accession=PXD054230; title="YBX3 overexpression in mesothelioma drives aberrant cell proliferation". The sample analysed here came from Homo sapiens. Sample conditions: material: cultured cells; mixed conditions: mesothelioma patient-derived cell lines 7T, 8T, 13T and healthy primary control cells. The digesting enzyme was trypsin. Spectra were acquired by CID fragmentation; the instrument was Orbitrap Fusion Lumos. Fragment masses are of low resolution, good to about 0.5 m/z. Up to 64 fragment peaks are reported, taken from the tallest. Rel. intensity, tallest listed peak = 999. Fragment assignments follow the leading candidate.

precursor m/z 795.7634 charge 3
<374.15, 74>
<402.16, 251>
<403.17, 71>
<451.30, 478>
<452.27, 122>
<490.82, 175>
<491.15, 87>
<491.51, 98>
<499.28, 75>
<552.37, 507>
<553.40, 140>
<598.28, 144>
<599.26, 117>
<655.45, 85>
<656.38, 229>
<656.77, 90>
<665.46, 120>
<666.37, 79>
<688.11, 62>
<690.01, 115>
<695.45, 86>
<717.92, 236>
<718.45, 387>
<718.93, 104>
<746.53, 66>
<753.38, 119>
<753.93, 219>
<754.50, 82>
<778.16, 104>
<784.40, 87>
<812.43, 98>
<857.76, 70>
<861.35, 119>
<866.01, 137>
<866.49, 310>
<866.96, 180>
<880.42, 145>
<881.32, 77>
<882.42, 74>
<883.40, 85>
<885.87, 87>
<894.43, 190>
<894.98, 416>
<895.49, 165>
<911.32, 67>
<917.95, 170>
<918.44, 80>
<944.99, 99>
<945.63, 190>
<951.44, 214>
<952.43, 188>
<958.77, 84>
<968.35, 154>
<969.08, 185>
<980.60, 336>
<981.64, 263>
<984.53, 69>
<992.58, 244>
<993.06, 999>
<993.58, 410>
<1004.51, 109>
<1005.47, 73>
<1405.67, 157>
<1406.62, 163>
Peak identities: 374.15 a3, 402.16 b3, 403.17 b3 isotope, 451.30 y1, 452.27 y1 isotope, 490.82 y6^2, 499.28 b4, 552.37 y2, 598.28 b5, 665.46 y3, 717.92 y11^2, 753.93 y12^2, 812.43 y4, 866.49 y15^2, 880.42 b9, 881.32 b9 isotope, 883.40 y5, 894.98 y16^2, 917.95 b19^2, 951.44 b10, 980.60 y6, 981.64 y6 isotope, 993.06 y18^2, 1405.67 b15, 1406.62 b15 isotope
Interpretation: [+42.0106]-MDLPVGPGAAGPSNVPAFLTK[+304.2071] - confident, 99%
Mods: acetylation on the N-terminus and a TMTpro tag on K21 | Theoretical neutral mass: 2384.2735 Da | Intensity explained: 54% | Backbone bonds with an ion: 12 of 20 | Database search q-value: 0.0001 | Protein match: Heat shock factor protein 1 (HSF1, Q00613) | Residues: 1-21 | Species: Homo sapiens | Precursor neutral mass: 2384.268 Da